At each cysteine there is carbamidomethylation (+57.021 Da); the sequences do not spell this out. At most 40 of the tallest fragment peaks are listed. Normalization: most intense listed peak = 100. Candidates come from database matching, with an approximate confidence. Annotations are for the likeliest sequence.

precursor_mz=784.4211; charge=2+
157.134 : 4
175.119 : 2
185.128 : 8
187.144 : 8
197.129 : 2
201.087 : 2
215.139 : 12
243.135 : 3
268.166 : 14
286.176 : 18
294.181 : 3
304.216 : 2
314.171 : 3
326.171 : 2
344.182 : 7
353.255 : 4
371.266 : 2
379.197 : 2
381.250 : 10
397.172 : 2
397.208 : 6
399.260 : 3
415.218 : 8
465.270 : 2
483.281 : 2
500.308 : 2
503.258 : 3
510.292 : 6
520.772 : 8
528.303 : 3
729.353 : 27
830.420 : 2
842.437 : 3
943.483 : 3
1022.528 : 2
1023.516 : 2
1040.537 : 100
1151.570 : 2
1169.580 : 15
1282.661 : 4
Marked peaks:
y1: 175.119
y4: 503.258
y6: 729.353
y7: 842.437
y8: 943.483
y9: 1040.537
y9^2: 520.772
y10: 1169.580
y11: 1282.661
b2: 185.128
b3: 286.176
b4: 399.260
b5: 528.303
y9-H2O: 1022.528
y9-NH3: 1023.516
y10-H2O: 1151.570
b3-H2O: 268.166
b4-H2O: 381.250
b5-H2O: 510.292
a2: 157.134
a4: 371.266
a5: 500.308
internal-LT-CO: 187.144
internal-LT-H2O: 197.129
internal-EA: 201.087
internal-LT: 215.139
internal-LE: 243.135
internal-TLE-H2O: 326.171
internal-TLE: 344.182
Likeliest peptide: ALTLEPTLPEAQER
Confidence: 99%
Formula: C68H114N18O24 | Share of listed intensity explained: 88% | Backbone bonds with an ion: 9 of 13 | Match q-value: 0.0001 | Protein: Sll1628 protein (sll1628, P73719) | Residues: 360-373 | Species: Synechocystis sp. | Observed mass: 1566.828 Da | Residues the ladder does not order: A1-L2, P9-E10, A11-E13

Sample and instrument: The sample analysed here came from Synechocystis sp. PCC 6803 substr. GT-I. Sample details: strain: PCC 6803 substrain GT-I; material: cells; medium: BG-11; setting: turbidostat photobioreactor, artificial day-night light regime, 7% CO2. Proteolytic enzyme: trypsin. Which instrument and fragmentation? Q Exactive HF and HCD.